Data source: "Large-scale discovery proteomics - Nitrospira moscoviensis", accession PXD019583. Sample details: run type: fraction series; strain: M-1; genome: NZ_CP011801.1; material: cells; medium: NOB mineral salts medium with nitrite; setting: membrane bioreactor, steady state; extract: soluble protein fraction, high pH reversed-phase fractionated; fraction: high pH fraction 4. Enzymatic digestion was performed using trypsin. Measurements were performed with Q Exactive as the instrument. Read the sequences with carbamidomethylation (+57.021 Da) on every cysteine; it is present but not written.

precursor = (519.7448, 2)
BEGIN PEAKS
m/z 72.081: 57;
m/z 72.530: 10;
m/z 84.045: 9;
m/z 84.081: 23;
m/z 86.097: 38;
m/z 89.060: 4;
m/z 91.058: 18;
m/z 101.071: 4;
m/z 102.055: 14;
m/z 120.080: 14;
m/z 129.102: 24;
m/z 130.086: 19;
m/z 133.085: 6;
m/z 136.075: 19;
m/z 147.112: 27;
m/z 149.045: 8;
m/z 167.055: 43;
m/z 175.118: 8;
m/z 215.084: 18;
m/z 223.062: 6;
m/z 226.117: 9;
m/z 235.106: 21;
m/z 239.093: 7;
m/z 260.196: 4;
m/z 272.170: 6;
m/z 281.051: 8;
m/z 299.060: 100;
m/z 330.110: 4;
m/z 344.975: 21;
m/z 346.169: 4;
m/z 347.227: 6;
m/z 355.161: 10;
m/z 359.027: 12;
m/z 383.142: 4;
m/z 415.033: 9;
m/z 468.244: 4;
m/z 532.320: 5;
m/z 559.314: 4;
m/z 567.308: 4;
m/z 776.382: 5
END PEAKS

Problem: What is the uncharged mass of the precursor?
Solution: Neutral mass = 2 × (m/z − 1.00728) = 1037.475 Da.

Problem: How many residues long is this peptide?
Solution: The peptide is 8 residues long.

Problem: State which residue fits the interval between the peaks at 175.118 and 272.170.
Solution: The spacing of 97.052 matches proline (P), whose residue mass is 97.053.

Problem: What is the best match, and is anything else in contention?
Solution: {"DFDELFPR": "99%"}

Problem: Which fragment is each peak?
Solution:
imm E-H2O	84.045
imm L/I	86.097
imm E	102.055
imm F	120.080
y1	175.118
a2	235.106
y2	272.170
y4	532.320
y6	776.382

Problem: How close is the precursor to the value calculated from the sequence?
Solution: m/z (calc) = 519.7482; error = -6.5 ppm.

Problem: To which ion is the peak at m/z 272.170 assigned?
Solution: Ion: y2. m/z: 272.170. Corresponds to the last 2 residues (PR), charge 1+.

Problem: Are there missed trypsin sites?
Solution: No, none.